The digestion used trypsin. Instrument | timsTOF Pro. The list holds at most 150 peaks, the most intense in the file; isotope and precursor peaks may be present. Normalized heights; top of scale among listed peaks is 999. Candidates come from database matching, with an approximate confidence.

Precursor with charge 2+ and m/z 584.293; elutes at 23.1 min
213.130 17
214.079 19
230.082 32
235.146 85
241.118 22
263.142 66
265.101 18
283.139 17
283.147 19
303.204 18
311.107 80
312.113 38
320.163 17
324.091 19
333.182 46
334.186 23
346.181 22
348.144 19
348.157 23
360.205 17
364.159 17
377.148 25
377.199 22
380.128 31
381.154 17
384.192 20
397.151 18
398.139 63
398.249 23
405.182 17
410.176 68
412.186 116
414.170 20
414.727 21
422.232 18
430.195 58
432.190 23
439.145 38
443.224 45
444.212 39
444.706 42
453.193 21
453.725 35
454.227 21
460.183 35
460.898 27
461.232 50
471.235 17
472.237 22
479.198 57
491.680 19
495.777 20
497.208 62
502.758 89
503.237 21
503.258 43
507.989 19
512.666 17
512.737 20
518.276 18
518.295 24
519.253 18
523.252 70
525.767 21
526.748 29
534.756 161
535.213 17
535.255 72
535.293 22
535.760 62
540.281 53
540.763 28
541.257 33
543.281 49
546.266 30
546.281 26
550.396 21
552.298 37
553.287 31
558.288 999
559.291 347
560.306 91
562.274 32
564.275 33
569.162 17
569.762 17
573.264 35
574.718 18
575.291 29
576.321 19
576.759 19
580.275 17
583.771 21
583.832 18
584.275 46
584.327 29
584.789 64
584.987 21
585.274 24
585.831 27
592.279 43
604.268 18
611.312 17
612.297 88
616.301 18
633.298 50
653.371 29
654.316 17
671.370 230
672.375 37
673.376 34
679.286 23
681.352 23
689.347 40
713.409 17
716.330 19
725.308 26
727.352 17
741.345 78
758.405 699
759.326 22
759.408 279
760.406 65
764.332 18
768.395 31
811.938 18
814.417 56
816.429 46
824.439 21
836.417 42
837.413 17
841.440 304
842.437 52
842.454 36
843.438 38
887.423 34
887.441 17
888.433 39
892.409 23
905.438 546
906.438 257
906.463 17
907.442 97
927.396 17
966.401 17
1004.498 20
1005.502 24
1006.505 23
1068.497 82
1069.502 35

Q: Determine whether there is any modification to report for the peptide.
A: Yes, the peptide has oxidation on M3.

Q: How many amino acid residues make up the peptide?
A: The peptide is 10 residues long.

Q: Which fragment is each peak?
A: [(333.182, "y3 +GEK"), (461.232, "y4 +Q"), (558.288, "y5 +P"), (671.370, "y6 +L"), (758.405, "y7 +S"), (905.438, "y8 +M[Oxidation]"), (1068.497, "y9 +Y"), (534.756, "y9(2+)"), (263.142, "b2 +VY"), (410.176, "b3 +M[Oxidation]"), (497.208, "b4 +S"), (892.409, "b8"), (443.224, "y4-H2O"), (444.212, "y4-NH3"), (540.281, "y5-H2O"), (541.257, "y5-NH3"), (653.371, "y6-H2O"), (841.440, "y8-CH4SO"), (887.423, "y8-H2O"), (444.706, "y8-NH3(2+)"), (502.758, "y9-CH4SO(2+)"), (479.198, "b4-H2O"), (592.279, "b5-H2O"), (689.347, "b6-H2O"), (235.146, "a2"), (575.291, "precursor-H2O(2+)"), (283.139, "int(PQG)"), (311.107, "int(YM[Oxidation])"), (348.157, "int(M[Oxidation]SL)"), (380.128, "int(YM[Oxidation]S-H2O)"), (398.139, "int(YM[Oxidation]S)"), (312.113, "int(YM[Oxidation]) 13C"), (334.186, "y3 13C"), (503.258, "y9-CH4SO(2+) 13C"), (535.255, "y9(2+) 13C"), (535.760, "y9(2+) 13C2"), (559.291, "y5 13C"), (672.375, "y6 13C"), (759.408, "y7 13C"), (760.406, "y7 13C2"), (842.437, "y8-CH4SO 13C"), (843.438, "y8-CH4SO 13C2"), (906.438, "y8 13C"), (907.442, "y8 13C2"), (1069.502, "y9 13C")]

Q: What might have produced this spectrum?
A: VYM[Oxidation]SLPQGEK
Chance of being right: 99%

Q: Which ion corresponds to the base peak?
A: The ion y5 accounts for m/z 558.288: the last 5 residues (PQGEK), charge 1+.

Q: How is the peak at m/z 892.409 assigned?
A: That peak, m/z 892.409, is b8: the first 8 residues (VYMSLPQG), charge 1+.

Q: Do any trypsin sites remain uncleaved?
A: There are none.